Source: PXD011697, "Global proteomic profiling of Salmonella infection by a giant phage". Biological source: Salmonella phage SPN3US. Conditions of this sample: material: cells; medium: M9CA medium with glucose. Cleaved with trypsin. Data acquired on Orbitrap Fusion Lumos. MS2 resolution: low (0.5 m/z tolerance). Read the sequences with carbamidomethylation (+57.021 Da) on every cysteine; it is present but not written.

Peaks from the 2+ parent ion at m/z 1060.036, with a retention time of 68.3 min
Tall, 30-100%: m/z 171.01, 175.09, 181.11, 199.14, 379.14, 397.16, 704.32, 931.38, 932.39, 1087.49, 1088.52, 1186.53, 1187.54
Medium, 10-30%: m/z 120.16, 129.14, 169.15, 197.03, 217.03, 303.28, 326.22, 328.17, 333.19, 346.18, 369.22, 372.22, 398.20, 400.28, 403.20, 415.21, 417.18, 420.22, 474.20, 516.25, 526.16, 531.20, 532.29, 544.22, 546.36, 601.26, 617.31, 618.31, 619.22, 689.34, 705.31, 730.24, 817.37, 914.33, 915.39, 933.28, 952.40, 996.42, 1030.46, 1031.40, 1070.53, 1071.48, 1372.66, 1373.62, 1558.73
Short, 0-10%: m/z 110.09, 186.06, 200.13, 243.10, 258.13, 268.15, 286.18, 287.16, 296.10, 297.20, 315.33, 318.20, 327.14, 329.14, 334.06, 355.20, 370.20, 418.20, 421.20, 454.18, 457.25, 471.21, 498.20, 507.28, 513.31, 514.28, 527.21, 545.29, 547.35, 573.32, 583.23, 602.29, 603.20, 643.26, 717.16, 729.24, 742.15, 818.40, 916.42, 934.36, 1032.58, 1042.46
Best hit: ESPTFGQWVGVNLSAENKR (99%)
PTMs: none
Calculated mass: 2118.0494 Da
Bond coverage: 15 of 18
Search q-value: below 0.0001
Observed mass: 2118.057 Da
Order not shown by the fragments: E1-S2, P3-T4, F5-G6
Annotation: 120.16 [immonium F], 175.09 [y1], 199.14 [b2-18], 217.03 [b2], 286.18 [a3 or y2-17], 296.10 [b3-18], 303.28 [y2], 397.16 [b4-18], 398.20 [b4-18 13C], 415.21 [b4], 417.18 [y3], 418.20 [y3 13C], 544.22 [b5-18 or y10^2], 546.36 [y4], 547.35 [y4 13C], 601.26 [b6-18], 617.31 [y5], 619.22 [b6], 704.32 [y6], 705.31 [y6 13C], 729.24 [b7-18], 730.24 [b7-17], 817.37 [y7], 818.40 [y7 13C], 915.39 [b8-18], 916.42 [b8-18 13C], 931.38 [y8], 932.39 [y8 13C], 1030.46 [y9], 1031.40 [y9 13C], 1070.53 [y10-17], 1071.48 [y10-17 13C], 1087.49 [y10], 1186.53 [y11], 1372.66 [y12], 1373.62 [y12 13C]